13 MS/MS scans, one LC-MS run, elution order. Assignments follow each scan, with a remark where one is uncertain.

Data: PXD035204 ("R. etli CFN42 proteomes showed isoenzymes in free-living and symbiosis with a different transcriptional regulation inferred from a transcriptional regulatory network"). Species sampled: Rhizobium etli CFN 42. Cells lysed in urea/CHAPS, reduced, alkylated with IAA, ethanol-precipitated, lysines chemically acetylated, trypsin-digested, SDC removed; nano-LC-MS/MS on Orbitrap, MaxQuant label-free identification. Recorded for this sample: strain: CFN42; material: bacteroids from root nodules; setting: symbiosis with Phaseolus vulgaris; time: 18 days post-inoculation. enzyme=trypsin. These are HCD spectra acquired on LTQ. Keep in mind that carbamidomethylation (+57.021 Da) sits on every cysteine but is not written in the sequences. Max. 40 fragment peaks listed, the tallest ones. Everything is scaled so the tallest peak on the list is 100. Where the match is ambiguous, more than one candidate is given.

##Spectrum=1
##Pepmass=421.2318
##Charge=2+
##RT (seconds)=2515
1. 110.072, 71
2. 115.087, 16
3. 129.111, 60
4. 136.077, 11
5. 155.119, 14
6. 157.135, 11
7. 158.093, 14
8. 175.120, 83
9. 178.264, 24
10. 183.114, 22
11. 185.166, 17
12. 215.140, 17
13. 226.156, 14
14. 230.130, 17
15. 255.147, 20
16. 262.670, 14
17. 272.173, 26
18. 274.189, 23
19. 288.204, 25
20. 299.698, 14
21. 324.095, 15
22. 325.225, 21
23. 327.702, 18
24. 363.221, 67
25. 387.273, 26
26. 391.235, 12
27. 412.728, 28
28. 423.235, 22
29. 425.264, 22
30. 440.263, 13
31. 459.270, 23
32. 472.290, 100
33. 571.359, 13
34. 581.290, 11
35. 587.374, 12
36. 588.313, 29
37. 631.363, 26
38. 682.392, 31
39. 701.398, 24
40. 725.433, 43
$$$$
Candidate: TIDSHIR, probability 25%
Peak assignments: Imm-H 110.072, y1-NH3 158.093, y1 175.120, b2 215.140, y2 288.204, y3 425.264

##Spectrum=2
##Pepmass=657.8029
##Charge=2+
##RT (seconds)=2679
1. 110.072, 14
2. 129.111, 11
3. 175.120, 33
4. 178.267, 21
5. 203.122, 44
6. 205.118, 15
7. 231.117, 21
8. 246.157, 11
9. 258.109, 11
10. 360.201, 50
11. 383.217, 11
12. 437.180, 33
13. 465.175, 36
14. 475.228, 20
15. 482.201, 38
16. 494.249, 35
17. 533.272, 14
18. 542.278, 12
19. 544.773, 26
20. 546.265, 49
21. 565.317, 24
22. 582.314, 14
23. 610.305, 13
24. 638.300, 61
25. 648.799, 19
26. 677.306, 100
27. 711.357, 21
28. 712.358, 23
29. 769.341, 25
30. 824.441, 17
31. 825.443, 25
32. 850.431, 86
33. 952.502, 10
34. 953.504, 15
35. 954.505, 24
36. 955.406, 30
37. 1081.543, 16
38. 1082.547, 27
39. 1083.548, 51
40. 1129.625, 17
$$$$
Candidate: unidentified
Seems to contain ions of: MVEQLEQAHAR (2+), giving y1 175.120, b2 231.117, y2 246.157, y3 383.217, y5 582.314, y6 711.357, y7 824.441, y8 952.502, y9 1081.543

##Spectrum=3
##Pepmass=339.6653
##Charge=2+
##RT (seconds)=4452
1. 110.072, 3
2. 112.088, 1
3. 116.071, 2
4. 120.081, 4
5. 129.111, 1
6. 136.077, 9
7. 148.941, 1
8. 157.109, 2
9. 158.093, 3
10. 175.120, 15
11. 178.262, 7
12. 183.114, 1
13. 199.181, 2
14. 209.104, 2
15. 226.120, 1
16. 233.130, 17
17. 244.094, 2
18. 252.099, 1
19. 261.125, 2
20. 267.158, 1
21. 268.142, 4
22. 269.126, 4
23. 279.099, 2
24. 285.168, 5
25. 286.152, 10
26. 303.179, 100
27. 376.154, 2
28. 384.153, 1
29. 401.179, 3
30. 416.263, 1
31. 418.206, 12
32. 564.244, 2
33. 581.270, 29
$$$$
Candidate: no confident match

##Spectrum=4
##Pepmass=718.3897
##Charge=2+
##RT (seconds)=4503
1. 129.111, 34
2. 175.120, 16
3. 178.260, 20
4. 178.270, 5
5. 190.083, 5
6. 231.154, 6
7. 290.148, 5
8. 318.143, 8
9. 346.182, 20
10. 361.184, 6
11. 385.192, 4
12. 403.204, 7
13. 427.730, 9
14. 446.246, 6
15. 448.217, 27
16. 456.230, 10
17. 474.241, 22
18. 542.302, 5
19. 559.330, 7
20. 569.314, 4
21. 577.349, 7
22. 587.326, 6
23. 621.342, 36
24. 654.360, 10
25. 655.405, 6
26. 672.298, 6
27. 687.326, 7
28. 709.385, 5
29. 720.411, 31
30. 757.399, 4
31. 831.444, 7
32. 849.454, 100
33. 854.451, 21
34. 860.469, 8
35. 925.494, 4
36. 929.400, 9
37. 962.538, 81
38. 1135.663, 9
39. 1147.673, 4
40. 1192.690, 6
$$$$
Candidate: no peptide assigned

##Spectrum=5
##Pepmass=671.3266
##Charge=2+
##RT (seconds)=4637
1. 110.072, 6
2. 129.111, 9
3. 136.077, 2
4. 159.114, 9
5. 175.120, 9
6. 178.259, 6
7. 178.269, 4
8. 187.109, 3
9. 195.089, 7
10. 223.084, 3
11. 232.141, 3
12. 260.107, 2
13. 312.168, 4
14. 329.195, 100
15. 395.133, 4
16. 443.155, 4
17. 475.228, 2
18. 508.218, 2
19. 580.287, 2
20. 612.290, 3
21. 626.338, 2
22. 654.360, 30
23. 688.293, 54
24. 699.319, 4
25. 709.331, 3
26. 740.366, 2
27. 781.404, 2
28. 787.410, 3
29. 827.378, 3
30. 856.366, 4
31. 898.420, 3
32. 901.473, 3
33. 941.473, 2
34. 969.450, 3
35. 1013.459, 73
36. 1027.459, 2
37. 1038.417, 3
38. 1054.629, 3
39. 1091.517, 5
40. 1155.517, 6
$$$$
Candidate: unassigned

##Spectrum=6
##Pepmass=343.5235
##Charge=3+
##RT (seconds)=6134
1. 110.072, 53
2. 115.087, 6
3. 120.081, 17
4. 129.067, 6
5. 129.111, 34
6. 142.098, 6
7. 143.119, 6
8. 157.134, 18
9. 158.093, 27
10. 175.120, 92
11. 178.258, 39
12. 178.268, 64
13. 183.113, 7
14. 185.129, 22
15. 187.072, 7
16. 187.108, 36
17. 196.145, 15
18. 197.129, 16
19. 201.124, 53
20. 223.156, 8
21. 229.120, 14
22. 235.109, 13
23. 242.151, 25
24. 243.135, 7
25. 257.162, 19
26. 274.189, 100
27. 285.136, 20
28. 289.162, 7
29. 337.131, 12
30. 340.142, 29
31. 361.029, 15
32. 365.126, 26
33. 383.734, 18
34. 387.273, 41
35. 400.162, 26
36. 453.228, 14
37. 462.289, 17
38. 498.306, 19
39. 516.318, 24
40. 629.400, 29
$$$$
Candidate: DFHLEIVR, probability 98%
Calculated monoisotopic mass: 1027.5451 Da
From protein: Probable transcriptional regulator protein, GntR family (RHE_PF00380, Q2JYR6)
Peak assignments: Imm-H 110.072, Imm-F 120.081, y1-NH3 158.093, y1 175.120, a2 235.109, LE internal 243.135, y2-NH3 257.162, y2 274.189, FH internal 285.136, y6^2+ 383.734, y3 387.273, b3 400.162, y4-H2O 498.306, y4 516.318, y5 629.400

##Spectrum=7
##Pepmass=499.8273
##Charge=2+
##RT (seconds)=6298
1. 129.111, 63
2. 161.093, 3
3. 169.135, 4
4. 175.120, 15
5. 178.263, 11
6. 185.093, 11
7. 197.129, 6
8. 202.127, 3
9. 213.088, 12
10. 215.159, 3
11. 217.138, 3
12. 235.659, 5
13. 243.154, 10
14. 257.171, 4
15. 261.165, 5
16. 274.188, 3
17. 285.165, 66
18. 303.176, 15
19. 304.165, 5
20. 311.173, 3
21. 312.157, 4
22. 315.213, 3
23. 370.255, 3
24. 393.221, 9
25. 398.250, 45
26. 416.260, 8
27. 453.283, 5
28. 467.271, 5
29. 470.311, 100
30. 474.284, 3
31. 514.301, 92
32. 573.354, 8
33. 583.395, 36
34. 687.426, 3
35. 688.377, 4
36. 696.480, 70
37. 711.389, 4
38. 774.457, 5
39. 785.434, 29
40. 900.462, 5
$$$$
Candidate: no peptide assigned

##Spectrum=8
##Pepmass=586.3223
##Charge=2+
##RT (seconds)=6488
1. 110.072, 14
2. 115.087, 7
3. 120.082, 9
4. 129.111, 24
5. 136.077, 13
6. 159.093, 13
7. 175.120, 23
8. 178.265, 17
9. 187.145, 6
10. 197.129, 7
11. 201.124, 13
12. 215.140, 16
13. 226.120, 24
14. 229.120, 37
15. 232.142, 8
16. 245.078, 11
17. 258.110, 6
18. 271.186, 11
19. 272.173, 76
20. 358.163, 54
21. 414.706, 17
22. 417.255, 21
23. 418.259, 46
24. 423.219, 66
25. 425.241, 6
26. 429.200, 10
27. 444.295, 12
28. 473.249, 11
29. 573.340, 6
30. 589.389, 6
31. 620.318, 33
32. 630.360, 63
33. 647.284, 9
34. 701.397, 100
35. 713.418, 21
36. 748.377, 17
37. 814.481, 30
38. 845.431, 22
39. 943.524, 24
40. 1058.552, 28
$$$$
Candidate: IDEIAGEVLGR, probability 99%
Calculated monoisotopic mass: 1170.6245 Da
From protein: Pantothenate kinase protein (frcK, Q2KCZ7)
Peak assignments: y1 175.120, a2 201.124, b2 229.120, y2 232.142, DE internal 245.078, AGE internal 258.110, b3 358.163, DEIA internal 429.200, y4 444.295, y5 573.340, y6 630.360, y7 701.397, y8 814.481, y9 943.524, y10 1058.552

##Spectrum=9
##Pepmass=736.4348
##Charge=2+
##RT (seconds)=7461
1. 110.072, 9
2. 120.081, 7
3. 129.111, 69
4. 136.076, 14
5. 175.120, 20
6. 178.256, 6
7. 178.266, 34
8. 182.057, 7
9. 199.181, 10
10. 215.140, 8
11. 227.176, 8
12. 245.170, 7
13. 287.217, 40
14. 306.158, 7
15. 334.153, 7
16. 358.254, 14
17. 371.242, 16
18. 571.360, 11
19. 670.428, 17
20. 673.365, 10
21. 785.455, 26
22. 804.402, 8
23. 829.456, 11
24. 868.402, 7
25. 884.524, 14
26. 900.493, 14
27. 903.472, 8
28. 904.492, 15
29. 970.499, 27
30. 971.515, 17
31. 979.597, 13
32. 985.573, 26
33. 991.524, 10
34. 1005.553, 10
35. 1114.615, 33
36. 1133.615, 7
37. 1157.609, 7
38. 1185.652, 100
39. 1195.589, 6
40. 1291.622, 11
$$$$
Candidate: not identified

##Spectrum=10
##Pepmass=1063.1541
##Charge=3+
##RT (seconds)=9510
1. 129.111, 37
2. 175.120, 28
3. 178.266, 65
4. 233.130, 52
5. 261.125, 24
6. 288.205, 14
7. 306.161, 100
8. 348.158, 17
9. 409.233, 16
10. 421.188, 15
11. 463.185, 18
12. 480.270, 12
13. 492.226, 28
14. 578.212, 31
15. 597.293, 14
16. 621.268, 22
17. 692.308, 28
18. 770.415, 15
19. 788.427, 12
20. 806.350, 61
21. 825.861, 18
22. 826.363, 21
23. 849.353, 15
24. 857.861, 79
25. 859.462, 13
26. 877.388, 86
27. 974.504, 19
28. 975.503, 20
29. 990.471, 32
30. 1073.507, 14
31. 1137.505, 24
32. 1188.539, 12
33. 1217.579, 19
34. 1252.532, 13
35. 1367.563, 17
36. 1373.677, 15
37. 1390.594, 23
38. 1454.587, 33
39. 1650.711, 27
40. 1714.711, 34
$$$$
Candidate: not identified

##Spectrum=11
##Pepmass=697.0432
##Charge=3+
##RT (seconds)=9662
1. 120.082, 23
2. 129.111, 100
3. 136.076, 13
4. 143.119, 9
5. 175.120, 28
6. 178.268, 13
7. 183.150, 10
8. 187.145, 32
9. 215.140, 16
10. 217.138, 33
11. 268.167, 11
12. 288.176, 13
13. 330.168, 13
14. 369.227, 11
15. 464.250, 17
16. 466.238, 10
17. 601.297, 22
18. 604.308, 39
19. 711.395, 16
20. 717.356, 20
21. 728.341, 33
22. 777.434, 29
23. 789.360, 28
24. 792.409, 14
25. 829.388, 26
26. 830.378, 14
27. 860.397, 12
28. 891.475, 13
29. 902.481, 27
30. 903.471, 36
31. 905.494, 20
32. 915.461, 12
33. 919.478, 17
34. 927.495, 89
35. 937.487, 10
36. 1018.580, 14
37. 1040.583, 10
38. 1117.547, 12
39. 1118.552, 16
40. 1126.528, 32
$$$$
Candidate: GLIDAAAALQHLTGEPNLER, probability 40%; alternatively LTDDRLNLIENGIDLAFR isolated at M+1, probability 5%
Peak assignments, taking the likeliest candidate: a2 143.119, y1 175.120, y17^2+ 903.471, y8 915.461

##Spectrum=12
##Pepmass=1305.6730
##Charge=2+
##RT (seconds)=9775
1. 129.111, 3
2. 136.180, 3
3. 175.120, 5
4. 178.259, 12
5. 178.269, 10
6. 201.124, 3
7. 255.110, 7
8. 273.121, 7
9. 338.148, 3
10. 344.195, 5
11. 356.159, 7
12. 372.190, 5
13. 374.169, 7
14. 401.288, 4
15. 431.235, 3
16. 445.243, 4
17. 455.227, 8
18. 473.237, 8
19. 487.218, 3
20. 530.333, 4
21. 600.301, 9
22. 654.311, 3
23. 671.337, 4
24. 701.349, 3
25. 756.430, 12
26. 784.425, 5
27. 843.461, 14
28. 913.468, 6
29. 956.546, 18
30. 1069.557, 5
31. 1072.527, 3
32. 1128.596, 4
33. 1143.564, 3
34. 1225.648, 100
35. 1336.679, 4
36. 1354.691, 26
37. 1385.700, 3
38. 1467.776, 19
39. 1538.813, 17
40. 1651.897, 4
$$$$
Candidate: GGSAVTPSSTNLALEPGDISPEELIR, probability 99%
Calculated monoisotopic mass: 2609.3184 Da
From protein: Modulator of DNA gyrase protein (pmbA, Q2KBY4)
Peak assignments: y1 175.120, VT internal 201.124, b4-H2O 255.110, b4 273.121, a5 344.195, b5 372.190, y3 401.288, a6 445.243, b6-H2O 455.227, b6 473.237, PSSTN internal 487.218, y4 530.333, PSSTNL internal 600.301, y6 756.430, y7 843.461, y8 956.546, y20^2+ 1069.557, b12 1072.527, y10 1128.596, b13 1143.564, y11 1225.648, y12-H2O 1336.679, y12 1354.691, b15 1385.700, y13 1467.776, y14 1538.813, y15 1651.897

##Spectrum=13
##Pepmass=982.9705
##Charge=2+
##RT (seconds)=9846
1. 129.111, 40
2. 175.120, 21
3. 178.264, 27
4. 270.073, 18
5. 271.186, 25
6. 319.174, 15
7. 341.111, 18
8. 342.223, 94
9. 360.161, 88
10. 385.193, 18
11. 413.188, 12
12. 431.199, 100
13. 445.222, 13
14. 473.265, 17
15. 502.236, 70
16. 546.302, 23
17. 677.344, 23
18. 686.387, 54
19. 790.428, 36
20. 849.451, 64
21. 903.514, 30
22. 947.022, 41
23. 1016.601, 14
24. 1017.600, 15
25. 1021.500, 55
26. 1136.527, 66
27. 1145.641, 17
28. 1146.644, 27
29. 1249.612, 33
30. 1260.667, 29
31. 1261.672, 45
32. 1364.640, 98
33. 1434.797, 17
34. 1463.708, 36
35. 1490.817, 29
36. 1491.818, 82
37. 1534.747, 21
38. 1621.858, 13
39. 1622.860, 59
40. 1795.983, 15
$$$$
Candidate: unidentified